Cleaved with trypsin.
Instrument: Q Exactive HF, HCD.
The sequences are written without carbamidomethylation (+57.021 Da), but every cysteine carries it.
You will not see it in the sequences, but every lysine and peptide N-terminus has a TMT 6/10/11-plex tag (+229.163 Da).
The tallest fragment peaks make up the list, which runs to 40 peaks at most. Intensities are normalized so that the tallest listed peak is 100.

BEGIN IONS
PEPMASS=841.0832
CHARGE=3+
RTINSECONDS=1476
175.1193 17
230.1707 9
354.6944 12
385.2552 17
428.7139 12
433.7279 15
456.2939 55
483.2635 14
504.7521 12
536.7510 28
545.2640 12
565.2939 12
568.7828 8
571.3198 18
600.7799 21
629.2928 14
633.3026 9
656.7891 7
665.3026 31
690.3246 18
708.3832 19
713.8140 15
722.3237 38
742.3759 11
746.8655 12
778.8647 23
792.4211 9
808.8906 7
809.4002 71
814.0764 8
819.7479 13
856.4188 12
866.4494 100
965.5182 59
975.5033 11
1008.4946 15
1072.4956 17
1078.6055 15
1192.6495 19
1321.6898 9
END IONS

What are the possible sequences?
  M[+15.9949]HDLNTDQENLVGTHDAPIR | 0.99

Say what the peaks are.
175.12 y1 +R; 385.26 y3 +PI; 456.29 y4 +A; 571.32 y5 +D; 708.38 y6 +H; 354.69 y6^2; 866.45 y8 +GT; 433.73 y8^2; 965.52 y9 +V; 483.26 y9^2; 1078.61 y10 +L; 1192.65 y11 +N; 1321.69 y12 +E; 629.29 b3 +M[+15.9949]HD; 742.38 b4 +L; 856.42 b5 +N; 428.71 b5^2; 1072.50 b7 +TD; 536.75 b7^2; 600.78 b8^2 +Q; 665.30 b9^2 +E; 722.32 b10^2 +N; 778.86 b11^2 +L; 565.29 b3-CH4SO; 792.42 b5-CH4SO; 1008.49 b7-CH4SO; 656.79 b9-NH3^2; 713.81 b10-NH3^2; 819.75 precursor-CH4SO^3; 230.17 whole tag